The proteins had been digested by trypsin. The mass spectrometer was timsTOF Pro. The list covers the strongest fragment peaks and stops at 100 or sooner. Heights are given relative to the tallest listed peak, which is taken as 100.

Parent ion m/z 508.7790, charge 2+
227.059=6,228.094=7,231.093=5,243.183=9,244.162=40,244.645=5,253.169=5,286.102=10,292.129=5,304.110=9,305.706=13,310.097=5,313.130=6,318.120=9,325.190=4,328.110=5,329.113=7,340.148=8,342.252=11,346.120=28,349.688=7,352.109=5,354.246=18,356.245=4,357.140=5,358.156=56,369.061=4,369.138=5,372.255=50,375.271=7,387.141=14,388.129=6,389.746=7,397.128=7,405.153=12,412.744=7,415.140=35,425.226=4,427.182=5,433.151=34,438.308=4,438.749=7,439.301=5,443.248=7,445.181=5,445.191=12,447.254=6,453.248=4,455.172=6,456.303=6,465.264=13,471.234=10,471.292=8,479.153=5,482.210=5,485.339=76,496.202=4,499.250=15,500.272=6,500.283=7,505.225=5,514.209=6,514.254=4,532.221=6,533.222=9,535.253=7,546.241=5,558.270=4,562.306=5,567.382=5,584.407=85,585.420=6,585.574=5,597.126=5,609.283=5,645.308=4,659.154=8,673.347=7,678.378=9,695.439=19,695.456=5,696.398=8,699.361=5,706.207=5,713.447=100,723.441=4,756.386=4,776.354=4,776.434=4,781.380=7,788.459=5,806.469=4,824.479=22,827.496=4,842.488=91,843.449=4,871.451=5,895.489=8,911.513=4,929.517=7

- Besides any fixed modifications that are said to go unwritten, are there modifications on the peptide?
  Modifications to report: none.

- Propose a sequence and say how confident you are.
  SSEEVIKPK
Estimated confidence: 99%

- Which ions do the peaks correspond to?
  {"y2": 244.162, "b3-H2O": 286.102, "b3": 304.110, "internal SEE-H2O": 328.110, "internal EEV-H2O": 340.148, "internal SEE": 346.120, "y3-H2O": 354.246, "internal EEV": 358.156, "y3": 372.255, "a4": 405.153, "y7-H2O++": 412.744, "b4-H2O": 415.140, "b4": 433.151, "y8++": 465.264, "y4": 485.339, "p-NH3++": 500.272, "b5-H2O": 514.209, "b5": 532.221, "y5-NH3": 567.382, "y5": 584.407, "b6": 645.308, "y6-H2O": 695.439, "y6": 713.447, "y7-H2O": 824.479, "y7": 842.488, "y8-H2O": 911.513, "y8": 929.517}

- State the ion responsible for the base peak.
  The annotation at m/z 713.447 is y6, which stands for the last 6 residues (EVIKPK), charge 1+.

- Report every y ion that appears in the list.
  y2, y3, y4, y5, y6, y7 and y8.

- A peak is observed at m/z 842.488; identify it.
  Assignment for m/z 842.488: y7, i.e. the last 7 residues (EEVIKPK), charge 1+.